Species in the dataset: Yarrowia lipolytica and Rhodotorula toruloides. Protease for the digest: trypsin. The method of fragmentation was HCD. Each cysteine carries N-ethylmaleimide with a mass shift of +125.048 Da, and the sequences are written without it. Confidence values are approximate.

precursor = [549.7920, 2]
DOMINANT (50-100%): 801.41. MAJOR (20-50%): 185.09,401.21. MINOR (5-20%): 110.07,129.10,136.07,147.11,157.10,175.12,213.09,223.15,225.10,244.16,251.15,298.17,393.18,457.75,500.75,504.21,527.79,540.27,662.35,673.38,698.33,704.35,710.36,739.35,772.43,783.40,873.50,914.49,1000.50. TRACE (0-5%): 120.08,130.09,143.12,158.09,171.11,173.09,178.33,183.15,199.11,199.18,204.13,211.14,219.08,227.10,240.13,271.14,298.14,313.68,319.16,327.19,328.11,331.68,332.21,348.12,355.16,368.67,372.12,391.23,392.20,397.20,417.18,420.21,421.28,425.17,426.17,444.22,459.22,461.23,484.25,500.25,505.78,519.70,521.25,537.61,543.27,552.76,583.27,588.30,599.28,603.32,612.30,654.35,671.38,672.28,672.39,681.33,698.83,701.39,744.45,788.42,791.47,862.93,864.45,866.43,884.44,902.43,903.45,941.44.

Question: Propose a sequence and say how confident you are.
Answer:
#1 SPIPTAELDR: 99%

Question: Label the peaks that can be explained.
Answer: 175.12 = y1, 704.35 = y6, 801.41 = y7, 401.21 = y7²⁺, 914.49 = y8, 457.75 = y8²⁺, 185.09 = b2, 298.17 = b3, 158.09 = y1-NH3, 783.40 = y7-H2O, 392.20 = y7-H2O²⁺, 157.10 = a2